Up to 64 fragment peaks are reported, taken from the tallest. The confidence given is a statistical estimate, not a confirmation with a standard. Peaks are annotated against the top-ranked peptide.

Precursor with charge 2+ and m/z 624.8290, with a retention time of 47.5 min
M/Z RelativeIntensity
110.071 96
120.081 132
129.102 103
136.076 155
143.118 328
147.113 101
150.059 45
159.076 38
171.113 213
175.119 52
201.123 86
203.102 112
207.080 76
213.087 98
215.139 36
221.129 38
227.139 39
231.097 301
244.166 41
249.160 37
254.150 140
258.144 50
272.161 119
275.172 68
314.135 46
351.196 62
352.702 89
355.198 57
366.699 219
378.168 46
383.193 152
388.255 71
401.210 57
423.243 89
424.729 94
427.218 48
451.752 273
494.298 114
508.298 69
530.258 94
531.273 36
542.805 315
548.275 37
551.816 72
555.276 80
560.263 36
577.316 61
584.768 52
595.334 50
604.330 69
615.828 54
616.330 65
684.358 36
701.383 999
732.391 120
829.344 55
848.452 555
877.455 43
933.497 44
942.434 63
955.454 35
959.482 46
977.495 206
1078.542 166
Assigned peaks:
m/z 147.11: y1
m/z 275.17: y2
m/z 388.26: y3
m/z 604.33: y5
m/z 701.38: y6
m/z 351.20: y6(2+)
m/z 848.45: y7
m/z 424.73: y7(2+)
m/z 977.50: y8
m/z 1078.54: y9
m/z 171.11: b2
m/z 272.16: b3
m/z 548.28: b5
m/z 129.10: y1-H2O
m/z 258.14: y2-NH3
m/z 684.36: y6-NH3
m/z 959.48: y8-H2O
m/z 254.15: b3-H2O
m/z 383.19: b4-H2O
m/z 530.26: b5-H2O
m/z 143.12: a2
m/z 244.17: a3
m/z 615.83: prec-H2O(2+)
m/z 203.10: TE-CO internal
m/z 213.09: TE-H2O internal
m/z 215.14: LT internal
m/z 231.10: TE internal
m/z 314.14: PSE internal
m/z 378.17: TEF internal
m/z 427.22: PSEL internal
m/z 555.28: PSELQ internal
m/z 120.08: immonium F
m/z 616.33: prec-H2O(2+) M+1
Assignment: GLTEFPSELQK (almost certain, 99%)
Mods: none
Calculated monoisotopic mass: 1247.6398 Da
Precursor error: +2.9 ppm
Bond coverage: 8 of 10

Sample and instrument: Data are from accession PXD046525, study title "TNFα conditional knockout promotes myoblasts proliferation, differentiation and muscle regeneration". The origin of the sample is Mus musculus. Recorded for this sample: material: primary myoblasts; genotype: floxed control (Tnf flox); time: 2 days differentiation; extract: nuclear protein fraction. Protease used: trypsin. MS instrument: Orbitrap Exploris 480 | fragmentation: HCD.